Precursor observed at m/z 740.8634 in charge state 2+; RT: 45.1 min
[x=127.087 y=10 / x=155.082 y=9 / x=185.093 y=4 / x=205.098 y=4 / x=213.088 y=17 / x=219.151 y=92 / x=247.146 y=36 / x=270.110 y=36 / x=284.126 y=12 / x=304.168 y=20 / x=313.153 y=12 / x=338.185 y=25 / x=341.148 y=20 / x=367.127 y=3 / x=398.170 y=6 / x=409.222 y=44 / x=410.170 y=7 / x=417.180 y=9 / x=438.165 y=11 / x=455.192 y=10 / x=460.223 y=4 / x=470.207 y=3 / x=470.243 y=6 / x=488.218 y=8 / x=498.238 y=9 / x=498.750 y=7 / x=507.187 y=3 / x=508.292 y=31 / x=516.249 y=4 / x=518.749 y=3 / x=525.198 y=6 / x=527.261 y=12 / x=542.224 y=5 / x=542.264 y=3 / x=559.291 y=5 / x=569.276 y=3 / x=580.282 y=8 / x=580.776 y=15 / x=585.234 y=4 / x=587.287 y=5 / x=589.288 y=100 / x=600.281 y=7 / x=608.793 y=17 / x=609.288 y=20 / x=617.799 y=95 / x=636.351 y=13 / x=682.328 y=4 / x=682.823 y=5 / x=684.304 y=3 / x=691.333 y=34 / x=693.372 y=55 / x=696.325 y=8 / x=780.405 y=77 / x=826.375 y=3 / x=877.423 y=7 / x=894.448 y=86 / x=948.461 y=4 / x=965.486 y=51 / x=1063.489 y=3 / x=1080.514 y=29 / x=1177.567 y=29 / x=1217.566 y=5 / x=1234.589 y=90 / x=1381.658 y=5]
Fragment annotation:
589.29,y11(2+)
617.80,y12(2+)
219.15,a2
1234.59,y12
894.45,y8
780.41,y7
693.37,y6
965.49,y9
409.22,y3
270.11,int(GPD)
247.15,b2
691.33,y13(2+)
508.29,y4
1080.51,y10
1177.57,y11
338.19,y2
341.15,int(GPDA)
609.29,y12-17(2+)
304.17,b3
213.09,int(PD)
608.79,y12-18(2+)
580.78,y11-17(2+)
636.35,y5
284.13,int(PDA)
127.09,int(GP-28)
417.18,int(FGPD)
155.08,int(GP)
498.24,b5-18
580.28,y11-18(2+)
877.42,y8-17
398.17,int(PDAN)
682.82,y13-17(2+)
559.29,a6
542.22,int(PDANSG)
1381.66,y13
587.29,b6
1217.57,y12-17
682.33,y13-18(2+)
205.10,int(FG)
516.25,b5
948.46,y9-17
185.09,int(PD-28)
1063.49,y10-17
569.28,b6-18
684.30,b7-17
Possible peptides: {"VFGPDANSGQVARY": 0.99}
Monoisotopic mass: 1479.7106 Da
Cleavages seen: 12 of 13
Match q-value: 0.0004
Taxon: Homo sapiens
Order not shown by the fragments: R13-Y14

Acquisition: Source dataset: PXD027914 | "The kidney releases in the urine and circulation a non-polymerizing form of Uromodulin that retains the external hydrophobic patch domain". The sample originates from Homo sapiens. Experimental condition: method: Orbitrap Fusion Lumos, chymotrypsin digest, EThcD. Protein cleavage by chymotrypsin. Precursors were fragmented using HCD.